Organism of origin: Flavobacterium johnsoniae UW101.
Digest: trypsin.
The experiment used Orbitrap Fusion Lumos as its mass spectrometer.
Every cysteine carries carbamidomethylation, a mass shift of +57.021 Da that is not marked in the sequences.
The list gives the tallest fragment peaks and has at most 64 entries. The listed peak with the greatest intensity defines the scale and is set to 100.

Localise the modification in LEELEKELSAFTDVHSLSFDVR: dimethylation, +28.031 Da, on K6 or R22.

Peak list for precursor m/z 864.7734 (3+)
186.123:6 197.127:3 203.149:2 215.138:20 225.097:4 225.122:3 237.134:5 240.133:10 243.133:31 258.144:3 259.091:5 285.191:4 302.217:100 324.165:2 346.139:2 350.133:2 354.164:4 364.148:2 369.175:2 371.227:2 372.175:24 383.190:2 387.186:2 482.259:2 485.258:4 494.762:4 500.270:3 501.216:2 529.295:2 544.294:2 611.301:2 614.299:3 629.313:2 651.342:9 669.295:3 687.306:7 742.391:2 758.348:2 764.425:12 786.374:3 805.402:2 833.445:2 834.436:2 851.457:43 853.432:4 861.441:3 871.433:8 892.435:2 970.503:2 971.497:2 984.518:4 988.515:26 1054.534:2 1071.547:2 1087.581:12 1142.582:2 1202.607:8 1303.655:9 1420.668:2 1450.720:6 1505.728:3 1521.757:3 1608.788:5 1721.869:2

The position is R22, as in LEELEKELSAFTDVHSLSFDVR[Dimethyl]. The site that agrees with y2 at 302.217, y7 at 851.457 and y8 at 988.515 is R22 and not K6.

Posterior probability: 0.90
Labelled peaks: {"y1-NH3": 186.123, "y1": 203.149, "a2": 215.138, "HS internal": 225.097, "b2-H2O": 225.122, "VH internal": 237.134, "EK-H2O internal": 240.133, "b2": 243.133, "EK internal": 258.144, "EE internal": 259.091, "y2-NH3": 285.191, "y2": 302.217, "VHS internal": 324.165, "FTD-H2O internal": 346.139, "SFD internal": 350.133, "b3-H2O": 354.164, "FTD internal": 364.148, "EKE-H2O internal": 369.175, "LEK internal": 371.227, "b3": 372.175, "EKE internal": 387.186, "b4": 485.258, "y8²⁺": 494.762, "ELEK internal": 500.270, "EELE internal": 501.216, "y9²⁺": 544.294, "b5": 614.299, "y5": 651.342, "b6": 742.391, "y6": 764.425, "y7-H2O": 833.445, "y7-NH3": 834.436, "y7": 851.457, "b7-H2O": 853.432, "y15²⁺": 861.441, "b7": 871.433, "y8-H2O": 970.503, "b17²⁺": 971.497, "b8": 984.518, "y8": 988.515, "y18²⁺": 1054.534, "b9": 1071.547, "y9": 1087.581, "b10": 1142.582, "y10": 1202.607, "y11": 1303.655, "y12": 1450.720, "b13": 1505.728, "y13": 1521.757, "y14": 1608.788, "y15": 1721.869}